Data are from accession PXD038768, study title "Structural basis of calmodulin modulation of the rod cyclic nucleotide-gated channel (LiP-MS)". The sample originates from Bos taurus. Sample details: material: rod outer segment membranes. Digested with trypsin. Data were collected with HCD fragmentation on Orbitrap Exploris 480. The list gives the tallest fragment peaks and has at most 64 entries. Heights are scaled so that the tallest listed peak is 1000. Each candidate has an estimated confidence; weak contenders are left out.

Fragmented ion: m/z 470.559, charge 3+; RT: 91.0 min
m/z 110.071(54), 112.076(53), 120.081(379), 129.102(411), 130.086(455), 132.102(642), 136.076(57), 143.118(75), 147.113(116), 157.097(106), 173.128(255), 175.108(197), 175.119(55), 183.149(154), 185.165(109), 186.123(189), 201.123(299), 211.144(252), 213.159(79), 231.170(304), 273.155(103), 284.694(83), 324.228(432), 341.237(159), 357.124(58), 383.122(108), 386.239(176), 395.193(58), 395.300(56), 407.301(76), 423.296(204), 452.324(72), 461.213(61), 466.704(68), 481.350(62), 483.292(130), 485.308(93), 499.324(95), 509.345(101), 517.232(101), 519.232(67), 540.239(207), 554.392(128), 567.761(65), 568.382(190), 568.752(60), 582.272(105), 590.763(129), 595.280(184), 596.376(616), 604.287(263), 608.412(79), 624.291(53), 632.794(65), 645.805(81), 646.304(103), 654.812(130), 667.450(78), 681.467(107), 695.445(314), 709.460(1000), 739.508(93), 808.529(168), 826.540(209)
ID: TTGIIETQFSFK plus a calcium ion in place of two protons (+37.947 Da), site not determined [outside chance, 30%]
Neutral mass: 1408.655 Da
Identified fragments:
130.086 y1-NH3
129.102 y1-H2O
120.081 immonium F
604.287 y10++
175.108 a2
595.280 y10-H2O++
654.812 y11++
147.113 y1
646.304 y11-NH3++
645.805 y11-H2O++
519.232 y8++